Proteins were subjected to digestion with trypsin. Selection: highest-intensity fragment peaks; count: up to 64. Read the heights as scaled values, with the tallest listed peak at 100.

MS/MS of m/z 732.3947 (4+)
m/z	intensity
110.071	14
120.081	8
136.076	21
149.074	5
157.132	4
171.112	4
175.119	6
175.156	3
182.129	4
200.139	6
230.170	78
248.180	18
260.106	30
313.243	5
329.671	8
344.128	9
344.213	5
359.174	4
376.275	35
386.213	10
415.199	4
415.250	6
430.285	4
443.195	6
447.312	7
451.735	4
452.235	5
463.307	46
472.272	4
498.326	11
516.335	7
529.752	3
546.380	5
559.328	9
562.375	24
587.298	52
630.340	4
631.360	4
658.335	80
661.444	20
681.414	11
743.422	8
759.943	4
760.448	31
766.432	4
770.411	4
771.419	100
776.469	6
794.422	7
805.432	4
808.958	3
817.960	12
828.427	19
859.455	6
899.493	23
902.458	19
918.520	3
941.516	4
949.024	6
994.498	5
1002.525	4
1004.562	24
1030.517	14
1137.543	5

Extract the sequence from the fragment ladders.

The precursor ion (m/z 732.3947, charge 4+) has a neutral mass of 2925.550 Da.

Series: y; read from: C-terminus; start: water plus a proton (19.018):
y1 376.275: +357.257 = K(+229.16)
y2 463.307: +87.032 = S
y3 562.375: +99.068 = V
y4 661.444: +99.069 = V
y5 776.469: +115.025 = D
y7 1004.562: +228.093 = maybe D + L/I, or E + V, or M + P, or N + N; order not shown
Gap between the last y ion and the whole peptide (MH+): 1921.99 = an unread stretch

b series, read from the N-terminus, beginning at a proton (1.007):
b1 344.213: +343.206 = N with the terminal +229.16
b2 415.250: +71.037 = A
b3 472.272: +57.022 = G
b4 587.298: +115.026 = D
b5 658.335: +71.037 = A
b6 771.419: +113.084 = L/I
b7 902.458: +131.039 = M
b8 1030.517: +128.059 = Q

Across the two ladders, b 1030.517 to the complement of y 1004.562: 892.49 = an unread stretch

What the steps support is (+229.16)-NAGDALMQ<gap 892.49><gap 228.093>DVVSK(+229.16); they leave the rest open. Leu and Ile weigh the same, so both are written L.

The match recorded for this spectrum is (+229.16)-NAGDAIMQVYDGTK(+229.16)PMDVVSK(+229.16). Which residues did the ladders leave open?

The gap of 892.49 is VYDGTK(+229.16), calculated 892.486.
The gap of 228.093 is PM, calculated 228.093.
The whole peptide comes to 2925.555 Da, against 2925.550 measured.

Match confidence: 99%
Fragment ions: y1 = 376.275, y2 = 463.307, y3 = 562.375, y4 = 661.444, y5 = 776.469, y7 = 1004.562, y8²⁺ = 681.414, y10²⁺ = 760.448, y11²⁺ = 817.960, y12²⁺ = 899.493, y13²⁺ = 949.024, b1 = 344.213, b2 = 415.250, b3 = 472.272, b4 = 587.298, b5 = 658.335, b6 = 771.419, b7 = 902.458, b8 = 1030.517, y11-H2O²⁺ = 808.958, a5 = 630.340, a6 = 743.422, a8 = 1002.525, int(MQ) = 260.106, int(PMD) = 344.128, int(MQV) = 359.174, int(PMDV) = 443.195, int(GTK(+229.16)-H2O) = 498.326, int(GTK(+229.16)) = 516.335, int(DGTK(+229.16)) = 631.360, Imm-Y = 136.076, whole tag = 230.170